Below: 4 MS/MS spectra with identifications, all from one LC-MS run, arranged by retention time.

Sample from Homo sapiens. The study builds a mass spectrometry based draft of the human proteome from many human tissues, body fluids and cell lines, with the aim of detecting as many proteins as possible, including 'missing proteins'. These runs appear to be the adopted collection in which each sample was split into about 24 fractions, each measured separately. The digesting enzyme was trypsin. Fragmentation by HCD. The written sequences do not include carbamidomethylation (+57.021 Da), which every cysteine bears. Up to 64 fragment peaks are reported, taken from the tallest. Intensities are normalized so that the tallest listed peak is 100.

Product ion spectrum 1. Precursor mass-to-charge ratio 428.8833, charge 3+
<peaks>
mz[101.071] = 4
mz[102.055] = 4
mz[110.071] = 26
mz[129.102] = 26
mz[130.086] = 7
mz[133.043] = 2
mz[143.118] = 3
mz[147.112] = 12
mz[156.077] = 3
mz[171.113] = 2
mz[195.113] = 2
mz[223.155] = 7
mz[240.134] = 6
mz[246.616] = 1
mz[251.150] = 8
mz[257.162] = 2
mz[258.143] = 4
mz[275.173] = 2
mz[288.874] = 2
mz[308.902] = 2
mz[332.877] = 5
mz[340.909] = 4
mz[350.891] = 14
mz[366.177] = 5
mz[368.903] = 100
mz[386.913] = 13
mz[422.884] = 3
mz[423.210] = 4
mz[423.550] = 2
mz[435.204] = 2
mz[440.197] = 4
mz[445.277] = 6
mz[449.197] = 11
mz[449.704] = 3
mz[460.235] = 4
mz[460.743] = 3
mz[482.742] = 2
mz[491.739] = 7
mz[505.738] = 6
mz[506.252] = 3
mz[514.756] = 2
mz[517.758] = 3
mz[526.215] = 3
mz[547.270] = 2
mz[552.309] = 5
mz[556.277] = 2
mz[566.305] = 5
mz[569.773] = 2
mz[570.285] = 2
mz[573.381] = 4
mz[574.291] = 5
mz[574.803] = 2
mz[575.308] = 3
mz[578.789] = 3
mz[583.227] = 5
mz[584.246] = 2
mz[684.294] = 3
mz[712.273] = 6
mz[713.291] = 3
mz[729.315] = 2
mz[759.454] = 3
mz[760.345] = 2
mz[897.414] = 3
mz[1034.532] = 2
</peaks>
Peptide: HLN(+0.98)CGEKGIQK
Estimated probability: 99%
Runners-up: n/a
What each peak is:
<peaks>
mz[101.071] = 4 [immonium Q]
mz[102.055] = 4 [immonium E]
mz[110.071] = 26 [immonium H]
mz[129.102] = 26 [y1-H2O]
mz[130.086] = 7 [y1-NH3]
mz[133.043] = 2 [immonium C(cam)]
mz[143.118] = 3 [none]
mz[147.112] = 12 [y1]
mz[156.077] = 3 [none]
mz[171.113] = 2 [none]
mz[195.113] = 2 [none]
mz[223.155] = 7 [a2]
mz[240.134] = 6 [none]
mz[246.616] = 1 [none]
mz[251.150] = 8 [b2]
mz[257.162] = 2 [y2-H2O]
mz[258.143] = 4 [y2-NH3]
mz[275.173] = 2 [y2]
mz[288.874] = 2 [none]
mz[308.902] = 2 [none]
mz[332.877] = 5 [none]
mz[340.909] = 4 [none]
mz[350.891] = 14 [none]
mz[366.177] = 5 [b3]
mz[368.903] = 100 [none]
mz[386.913] = 13 [none]
mz[422.884] = 3 [precursor-H2O+++]
mz[423.210] = 4 [precursor-NH3+++]
mz[423.550] = 2 [none]
mz[435.204] = 2 [none]
mz[440.197] = 4 [b8-H2O++]
mz[445.277] = 6 [y4]
mz[449.197] = 11 [b8++]
mz[449.704] = 3 [none]
mz[460.235] = 4 [y8++]
mz[460.743] = 3 [none]
mz[482.742] = 2 [none]
mz[491.739] = 7 [none]
mz[505.738] = 6 [b9++]
mz[506.252] = 3 [none]
mz[514.756] = 2 [none]
mz[517.758] = 3 [none]
mz[526.215] = 3 [b4]
mz[547.270] = 2 [none]
mz[552.309] = 5 [none]
mz[556.277] = 2 [none]
mz[566.305] = 5 [none]
mz[569.773] = 2 [b10++]
mz[570.285] = 2 [none]
mz[573.381] = 4 [none]
mz[574.291] = 5 [y10++]
mz[574.803] = 2 [none]
mz[575.308] = 3 [none]
mz[578.789] = 3 [none]
mz[583.227] = 5 [b5]
mz[584.246] = 2 [none]
mz[684.294] = 3 [none]
mz[712.273] = 6 [b6]
mz[713.291] = 3 [none]
mz[729.315] = 2 [none]
mz[759.454] = 3 [none]
mz[760.345] = 2 [none]
mz[897.414] = 3 [none]
mz[1034.532] = 2 [none]
</peaks>

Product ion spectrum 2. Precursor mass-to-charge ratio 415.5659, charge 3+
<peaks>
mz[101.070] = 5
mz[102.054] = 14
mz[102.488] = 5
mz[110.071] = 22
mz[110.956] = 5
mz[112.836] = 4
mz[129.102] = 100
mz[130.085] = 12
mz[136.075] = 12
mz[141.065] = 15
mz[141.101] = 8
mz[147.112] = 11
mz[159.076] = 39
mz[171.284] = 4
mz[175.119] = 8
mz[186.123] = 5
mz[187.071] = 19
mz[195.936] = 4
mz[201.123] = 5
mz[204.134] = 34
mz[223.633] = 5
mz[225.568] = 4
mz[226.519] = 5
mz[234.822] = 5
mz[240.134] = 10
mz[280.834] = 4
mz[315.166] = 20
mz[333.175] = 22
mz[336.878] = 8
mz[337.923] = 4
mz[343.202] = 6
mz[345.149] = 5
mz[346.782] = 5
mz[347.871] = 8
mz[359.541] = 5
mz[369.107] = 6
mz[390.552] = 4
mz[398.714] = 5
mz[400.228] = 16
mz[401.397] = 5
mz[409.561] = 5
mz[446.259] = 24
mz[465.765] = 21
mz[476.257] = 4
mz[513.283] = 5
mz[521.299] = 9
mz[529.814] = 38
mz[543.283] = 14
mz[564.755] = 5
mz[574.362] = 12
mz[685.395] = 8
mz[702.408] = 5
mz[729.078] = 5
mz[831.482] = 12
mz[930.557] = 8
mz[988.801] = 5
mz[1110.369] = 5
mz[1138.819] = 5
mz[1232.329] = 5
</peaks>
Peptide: GEKVEQKIEGK
Estimated probability: 99%
Runners-up: n/a
What each peak is:
<peaks>
mz[101.070] = 5 [immonium Q]
mz[102.054] = 14 [immonium E]
mz[102.488] = 5 [none]
mz[110.071] = 22 [none]
mz[110.956] = 5 [none]
mz[112.836] = 4 [none]
mz[129.102] = 100 [y1-H2O]
mz[130.085] = 12 [y1-NH3]
mz[136.075] = 12 [none]
mz[141.065] = 15 [none]
mz[141.101] = 8 [none]
mz[147.112] = 11 [y1]
mz[159.076] = 39 [a2]
mz[171.284] = 4 [none]
mz[175.119] = 8 [none]
mz[186.123] = 5 [y2-H2O]
mz[187.071] = 19 [b2]
mz[195.936] = 4 [none]
mz[201.123] = 5 [none]
mz[204.134] = 34 [y2]
mz[223.633] = 5 [y4++]
mz[225.568] = 4 [none]
mz[226.519] = 5 [none]
mz[234.822] = 5 [none]
mz[240.134] = 10 [none]
mz[280.834] = 4 [none]
mz[315.166] = 20 [b3]
mz[333.175] = 22 [y3]
mz[336.878] = 8 [none]
mz[337.923] = 4 [none]
mz[343.202] = 6 [y6-NH3++]
mz[345.149] = 5 [none]
mz[346.782] = 5 [none]
mz[347.871] = 8 [none]
mz[359.541] = 5 [none]
mz[369.107] = 6 [none]
mz[390.552] = 4 [none]
mz[398.714] = 5 [none]
mz[400.228] = 16 [none]
mz[401.397] = 5 [none]
mz[409.561] = 5 [precursor-H2O+++]
mz[446.259] = 24 [y4]
mz[465.765] = 21 [y8++]
mz[476.257] = 4 [none]
mz[513.283] = 5 [none]
mz[521.299] = 9 [y9-NH3++]
mz[529.814] = 38 [y9++]
mz[543.283] = 14 [b5]
mz[564.755] = 5 [none]
mz[574.362] = 12 [y5]
mz[685.395] = 8 [y6-NH3]
mz[702.408] = 5 [y6]
mz[729.078] = 5 [none]
mz[831.482] = 12 [none]
mz[930.557] = 8 [none]
mz[988.801] = 5 [none]
mz[1110.369] = 5 [none]
mz[1138.819] = 5 [none]
mz[1232.329] = 5 [none]
</peaks>

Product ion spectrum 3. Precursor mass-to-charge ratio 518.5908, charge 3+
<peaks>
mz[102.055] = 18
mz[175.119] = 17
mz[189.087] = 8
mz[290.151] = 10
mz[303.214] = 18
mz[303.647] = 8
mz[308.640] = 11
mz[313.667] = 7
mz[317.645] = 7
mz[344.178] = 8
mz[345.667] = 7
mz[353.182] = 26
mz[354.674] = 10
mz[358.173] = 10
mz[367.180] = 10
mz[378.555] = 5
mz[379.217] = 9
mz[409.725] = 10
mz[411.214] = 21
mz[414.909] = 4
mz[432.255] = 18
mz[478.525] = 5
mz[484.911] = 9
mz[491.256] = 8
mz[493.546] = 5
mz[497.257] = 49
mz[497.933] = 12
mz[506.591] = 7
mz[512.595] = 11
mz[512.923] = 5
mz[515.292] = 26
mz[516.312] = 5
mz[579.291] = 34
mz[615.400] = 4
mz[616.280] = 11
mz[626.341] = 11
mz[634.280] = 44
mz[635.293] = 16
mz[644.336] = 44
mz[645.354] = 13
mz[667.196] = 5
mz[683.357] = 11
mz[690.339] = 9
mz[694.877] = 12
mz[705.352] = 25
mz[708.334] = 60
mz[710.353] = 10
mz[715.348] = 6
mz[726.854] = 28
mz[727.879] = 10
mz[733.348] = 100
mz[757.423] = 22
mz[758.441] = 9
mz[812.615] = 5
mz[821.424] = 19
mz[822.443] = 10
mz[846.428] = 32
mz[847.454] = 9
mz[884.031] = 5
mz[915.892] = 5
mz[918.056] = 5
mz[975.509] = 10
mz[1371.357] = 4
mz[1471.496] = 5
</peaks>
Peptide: TSDRSSVLEM(+15.99)EKR
Estimated probability: 99%
Runners-up: n/a
What each peak is:
<peaks>
mz[102.055] = 18 [immonium E]
mz[175.119] = 17 [y1]
mz[189.087] = 8 [b2]
mz[290.151] = 10 [y4++]
mz[303.214] = 18 [y2]
mz[303.647] = 8 [none]
mz[308.640] = 11 [b6-H2O++]
mz[313.667] = 7 [none]
mz[317.645] = 7 [b6++]
mz[344.178] = 8 [none]
mz[345.667] = 7 [y5-H2O++]
mz[353.182] = 26 [none]
mz[354.674] = 10 [y5++]
mz[358.173] = 10 [b7-H2O++]
mz[367.180] = 10 [b7++]
mz[378.555] = 5 [none]
mz[379.217] = 9 [y6-CH4SO++]
mz[409.725] = 10 [none]
mz[411.214] = 21 [y6++]
mz[414.909] = 4 [none]
mz[432.255] = 18 [y3]
mz[478.525] = 5 [none]
mz[484.911] = 9 [y12+++]
mz[491.256] = 8 [none]
mz[493.546] = 5 [none]
mz[497.257] = 49 [precursor-CH4SO+++]
mz[497.933] = 12 [none]
mz[506.591] = 7 [none]
mz[512.595] = 11 [precursor-H2O+++]
mz[512.923] = 5 [precursor-NH3+++]
mz[515.292] = 26 [y4-CH4SO]
mz[516.312] = 5 [none]
mz[579.291] = 34 [y4]
mz[615.400] = 4 [none]
mz[616.280] = 11 [b6-H2O]
mz[626.341] = 11 [none]
mz[634.280] = 44 [b6]
mz[635.293] = 16 [none]
mz[644.336] = 44 [y5-CH4SO]
mz[645.354] = 13 [none]
mz[667.196] = 5 [none]
mz[683.357] = 11 [none]
mz[690.339] = 9 [b12++]
mz[694.877] = 12 [none]
mz[705.352] = 25 [a7]
mz[708.334] = 60 [y5]
mz[710.353] = 10 [none]
mz[715.348] = 6 [b7-H2O]
mz[726.854] = 28 [y12++]
mz[727.879] = 10 [none]
mz[733.348] = 100 [b7]
mz[757.423] = 22 [y6-CH4SO]
mz[758.441] = 9 [none]
mz[812.615] = 5 [none]
mz[821.424] = 19 [y6]
mz[822.443] = 10 [none]
mz[846.428] = 32 [b8]
mz[847.454] = 9 [none]
mz[884.031] = 5 [none]
mz[915.892] = 5 [none]
mz[918.056] = 5 [none]
mz[975.509] = 10 [none]
mz[1371.357] = 4 [none]
mz[1471.496] = 5 [none]
</peaks>

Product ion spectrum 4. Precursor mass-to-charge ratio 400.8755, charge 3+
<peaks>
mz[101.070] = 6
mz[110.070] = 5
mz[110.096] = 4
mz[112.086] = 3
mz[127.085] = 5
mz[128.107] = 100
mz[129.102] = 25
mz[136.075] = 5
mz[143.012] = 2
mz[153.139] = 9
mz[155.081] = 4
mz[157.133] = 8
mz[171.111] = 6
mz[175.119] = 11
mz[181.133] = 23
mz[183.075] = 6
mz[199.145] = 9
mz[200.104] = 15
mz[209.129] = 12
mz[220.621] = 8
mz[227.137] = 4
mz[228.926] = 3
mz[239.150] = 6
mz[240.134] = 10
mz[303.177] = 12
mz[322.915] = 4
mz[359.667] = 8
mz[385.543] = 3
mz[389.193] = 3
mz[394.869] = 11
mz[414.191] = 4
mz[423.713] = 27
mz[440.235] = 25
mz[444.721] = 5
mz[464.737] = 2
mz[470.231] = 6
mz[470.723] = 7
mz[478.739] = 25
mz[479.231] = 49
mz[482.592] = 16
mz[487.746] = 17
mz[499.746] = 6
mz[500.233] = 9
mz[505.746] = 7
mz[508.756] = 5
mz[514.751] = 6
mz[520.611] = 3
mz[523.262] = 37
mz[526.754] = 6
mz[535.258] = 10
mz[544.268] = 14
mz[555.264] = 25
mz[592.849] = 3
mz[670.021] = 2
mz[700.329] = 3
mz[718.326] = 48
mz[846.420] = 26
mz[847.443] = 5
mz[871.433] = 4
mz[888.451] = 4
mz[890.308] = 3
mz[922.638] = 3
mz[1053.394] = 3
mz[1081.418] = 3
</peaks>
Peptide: (+42.01)-LAQKYDHQR
Estimated probability: 99%
Runners-up: n/a
What each peak is:
<peaks>
mz[101.070] = 6 [immonium Q]
mz[110.070] = 5 [immonium H]
mz[110.096] = 4 [none]
mz[112.086] = 3 [immonium R-NH3]
mz[127.085] = 5 [none]
mz[128.107] = 100 [a1]
mz[129.102] = 25 [none]
mz[136.075] = 5 [immonium Y]
mz[143.012] = 2 [none]
mz[153.139] = 9 [none]
mz[155.081] = 4 [none]
mz[157.133] = 8 [none]
mz[171.111] = 6 [none]
mz[175.119] = 11 [y1]
mz[181.133] = 23 [none]
mz[183.075] = 6 [none]
mz[199.145] = 9 [a2]
mz[200.104] = 15 [int AQ]
mz[209.129] = 12 [b2-H2O]
mz[220.621] = 8 [y3++]
mz[227.137] = 4 [b2]
mz[228.926] = 3 [none]
mz[239.150] = 6 [none]
mz[240.134] = 10 [none]
mz[303.177] = 12 [y2]
mz[322.915] = 4 [none]
mz[359.667] = 8 [y5++]
mz[385.543] = 3 [none]
mz[389.193] = 3 [none]
mz[394.869] = 11 [precursor-H2O+++]
mz[414.191] = 4 [none]
mz[423.713] = 27 [y6++]
mz[440.235] = 25 [y3]
mz[444.721] = 5 [none]
mz[464.737] = 2 [none]
mz[470.231] = 6 [none]
mz[470.723] = 7 [none]
mz[478.739] = 25 [y7-H2O++]
mz[479.231] = 49 [y7-NH3++]
mz[482.592] = 16 [none]
mz[487.746] = 17 [y7++]
mz[499.746] = 6 [none]
mz[500.233] = 9 [none]
mz[505.746] = 7 [none]
mz[508.756] = 5 [none]
mz[514.751] = 6 [y8-NH3++]
mz[520.611] = 3 [none]
mz[523.262] = 37 [y8++]
mz[526.754] = 6 [none]
mz[535.258] = 10 [none]
mz[544.268] = 14 [none]
mz[555.264] = 25 [y4]
mz[592.849] = 3 [none]
mz[670.021] = 2 [none]
mz[700.329] = 3 [none]
mz[718.326] = 48 [y5]
mz[846.420] = 26 [y6]
mz[847.443] = 5 [none]
mz[871.433] = 4 [none]
mz[888.451] = 4 [none]
mz[890.308] = 3 [none]
mz[922.638] = 3 [none]
mz[1053.394] = 3 [none]
mz[1081.418] = 3 [none]
</peaks>